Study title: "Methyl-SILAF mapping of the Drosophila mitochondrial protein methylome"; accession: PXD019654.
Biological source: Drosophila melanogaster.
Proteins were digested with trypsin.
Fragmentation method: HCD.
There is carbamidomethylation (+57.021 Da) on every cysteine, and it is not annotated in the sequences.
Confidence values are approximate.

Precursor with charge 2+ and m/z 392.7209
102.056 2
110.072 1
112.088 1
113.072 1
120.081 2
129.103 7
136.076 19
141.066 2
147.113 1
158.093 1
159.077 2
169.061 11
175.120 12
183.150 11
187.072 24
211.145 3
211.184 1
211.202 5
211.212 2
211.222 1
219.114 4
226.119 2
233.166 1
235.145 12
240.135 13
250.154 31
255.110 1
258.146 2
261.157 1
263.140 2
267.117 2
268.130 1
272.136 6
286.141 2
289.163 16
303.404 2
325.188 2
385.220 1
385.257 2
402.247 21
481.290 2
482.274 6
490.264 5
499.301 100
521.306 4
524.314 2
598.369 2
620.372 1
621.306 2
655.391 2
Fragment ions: y1 (175.120) | y2 (289.163) | y3 (402.247) | y4 (499.301) | y4 2+ (250.154) | y5 (598.369) | y6 (655.391) | b2 (187.072) | b3 (286.141) | y1-NH3 (158.093) | y2-NH3 (272.136) | y3-NH3 (385.220) | y4-H2O (481.290) | y4-NH3 (482.274) | b2-H2O (169.061) | b3-H2O (268.130) | a1 (102.056) | a2 (159.077) | a3 (258.146) | internal-PI-CO (183.150) | internal-PI (211.145) | internal-PIN (325.188) | R-NH3 immonium (112.088)
Peptide matches:
- EGVPINR (confident)
Modified residues: none
Calculated monoisotopic mass: 783.4239 Da
Mass error: +4.3 ppm
Matched intensity: 73%
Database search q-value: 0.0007
Measured neutral mass: 783.427 Da